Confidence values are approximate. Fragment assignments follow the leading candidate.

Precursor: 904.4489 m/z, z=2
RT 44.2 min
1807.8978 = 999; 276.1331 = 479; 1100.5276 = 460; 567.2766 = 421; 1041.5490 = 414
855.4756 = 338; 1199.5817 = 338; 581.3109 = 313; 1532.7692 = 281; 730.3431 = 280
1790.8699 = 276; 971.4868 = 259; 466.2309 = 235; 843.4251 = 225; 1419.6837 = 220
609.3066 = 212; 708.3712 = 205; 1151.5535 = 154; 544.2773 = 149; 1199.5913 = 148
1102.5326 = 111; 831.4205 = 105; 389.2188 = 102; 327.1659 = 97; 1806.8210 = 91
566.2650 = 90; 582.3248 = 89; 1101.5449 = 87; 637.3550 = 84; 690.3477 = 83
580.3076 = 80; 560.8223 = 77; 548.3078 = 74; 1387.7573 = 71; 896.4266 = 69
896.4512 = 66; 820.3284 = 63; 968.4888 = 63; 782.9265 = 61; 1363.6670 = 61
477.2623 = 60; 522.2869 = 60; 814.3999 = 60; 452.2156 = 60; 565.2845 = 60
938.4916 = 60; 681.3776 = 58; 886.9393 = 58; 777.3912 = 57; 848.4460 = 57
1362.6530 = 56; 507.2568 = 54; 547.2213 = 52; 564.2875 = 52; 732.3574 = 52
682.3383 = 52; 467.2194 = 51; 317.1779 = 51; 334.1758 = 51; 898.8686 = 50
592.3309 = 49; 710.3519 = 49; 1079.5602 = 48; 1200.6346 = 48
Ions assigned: precursor+ = 1807.8978, b2+ = 276.1331, y9+ = 1100.5276, y5+ = 567.2766, a5+ = 581.3109, y13+ = 1532.7692, y6+ = 730.3431, y8+ = 971.4868, y4+ = 466.2309, y7+ = 843.4251, y12+ = 1419.6837, b5+ = 609.3066, b6+ = 708.3712, y10+ = 1199.5913, b3+ = 389.2188, y11+ iso1 = 1363.6670, y11+ = 1362.6530, internal LGY = 334.1758, y12++ = 710.3519
Suggested sequence: FQLGYVEQLYTFGDK - almost certain, 99%
Modifications: none
Elemental formula: C86H122N18O25
Calculated mass: 1806.8829 Da
Mass error: +0.2 ppm
Share of listed intensity explained: 54%
Bond coverage: 10 of 14
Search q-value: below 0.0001
Source protein: NrtR DNA-binding winged helix domain-containing protein (CCNA_01517, A0A0H3C851)
Organism: Caulobacter vibrioides
Precursor neutral mass: 1806.883 Da
Order not shown by the fragments: F1-Q2, F12-K15

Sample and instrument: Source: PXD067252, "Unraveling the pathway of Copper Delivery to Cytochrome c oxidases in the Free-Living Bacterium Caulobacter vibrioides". Species: Caulobacter vibrioides NA1000. Conditions of this sample: strain: NA1000; material: whole cells. Digested with trypsin. The spectra were recorded on timsTOF Pro.